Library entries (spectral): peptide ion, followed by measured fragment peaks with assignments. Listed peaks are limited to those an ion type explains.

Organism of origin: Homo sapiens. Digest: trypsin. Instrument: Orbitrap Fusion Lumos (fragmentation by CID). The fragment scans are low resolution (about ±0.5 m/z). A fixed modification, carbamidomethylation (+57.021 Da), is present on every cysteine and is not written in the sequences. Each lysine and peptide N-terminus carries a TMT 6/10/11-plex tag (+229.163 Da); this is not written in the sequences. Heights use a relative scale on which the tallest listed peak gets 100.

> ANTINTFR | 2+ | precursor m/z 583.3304
175.05	9	y1
301.20	9	b1
305.21	7	y2-NH3
322.28	5	y2
516.28	12	b3
537.46	9	y4
574.56	100	precursor-H2O++
629.29	26	b4
650.29	5	y5
743.53	26	b5
751.26	10	y6
826.47	7	b6-H2O
844.53	25	b6
865.42	16	y7
973.68	11	b7-H2O
991.59	20	b7
Chance of being right: 0.99